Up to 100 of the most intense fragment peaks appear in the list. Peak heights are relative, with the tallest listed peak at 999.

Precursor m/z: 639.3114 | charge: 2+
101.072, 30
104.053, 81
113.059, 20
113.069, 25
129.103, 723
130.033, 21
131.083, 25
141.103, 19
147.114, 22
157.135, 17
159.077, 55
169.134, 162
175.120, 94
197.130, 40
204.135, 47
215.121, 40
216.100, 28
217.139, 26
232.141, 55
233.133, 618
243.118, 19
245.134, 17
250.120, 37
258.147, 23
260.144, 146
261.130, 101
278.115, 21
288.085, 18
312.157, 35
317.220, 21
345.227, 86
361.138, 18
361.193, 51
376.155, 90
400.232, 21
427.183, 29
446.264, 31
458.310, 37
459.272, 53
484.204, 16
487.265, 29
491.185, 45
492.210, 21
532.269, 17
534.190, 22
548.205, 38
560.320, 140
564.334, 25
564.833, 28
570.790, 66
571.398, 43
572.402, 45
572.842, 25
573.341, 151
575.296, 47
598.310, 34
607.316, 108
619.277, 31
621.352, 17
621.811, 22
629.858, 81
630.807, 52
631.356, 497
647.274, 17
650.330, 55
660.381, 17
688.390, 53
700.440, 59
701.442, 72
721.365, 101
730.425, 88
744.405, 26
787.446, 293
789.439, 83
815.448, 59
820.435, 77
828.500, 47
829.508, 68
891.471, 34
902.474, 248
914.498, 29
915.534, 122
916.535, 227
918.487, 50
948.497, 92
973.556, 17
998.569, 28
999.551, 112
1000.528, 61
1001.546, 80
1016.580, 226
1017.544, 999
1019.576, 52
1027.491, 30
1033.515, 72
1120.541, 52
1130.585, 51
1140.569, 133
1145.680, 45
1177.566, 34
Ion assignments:
104.05 → immonium M
175.12 → y1+
197.13 → b2-CH4SO+
232.14 → y2+
233.13 → a2+
243.12 → b2-H2O+
261.13 → b2+
288.09 → int. DDG
312.16 → b3-CH4SO+
345.23 → y3+
376.16 → b3+
427.18 → b4-CH4SO+
459.27 → y4+
484.20 → b5-CH4SO+
491.19 → b4+
548.21 → b5+
560.32 → y5+
607.32 → precursor-CH4SO++
619.28 → a6+
630.81 → precursor-NH3++
631.36 → y6+
647.27 → b6+
730.43 → y7+
787.45 → y8+
902.47 → y9+
1130.59 → y11+
First choice: M[Oxidation]IDDGVATNLGR - fairly confident, 90%
PTMs: oxidation on M1 | Molecular formula: C51H88N16O20S | Calculated monoisotopic mass: 1276.6082 Da | Bonds covered: 11 of 11 | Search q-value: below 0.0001 | Order taken from the database: none
Probably co-isolated: MKTSQEIIGLR, charge 2, m/z 638.36; its peaks: b2+ 260.14, b3+ 361.19, y4+ 458.31, y5+ 571.40, y6+ 700.44, y7+ 828.50, y8+ 915.53, y9+ 1016.58

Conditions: Sample organism: Acididesulfobacillus acetoxydans. Experimental condition: strain: DSM 29876; material: cells; medium: anoxic basal medium with glycerol and yeast extract; time: mid-exponential phase; treatment: nitrate as electron acceptor (20 mM nitrate). The digestion used trypsin. Tandem mass spectra were obtained on Orbitrap Exploris 480 by means of HCD fragmentation.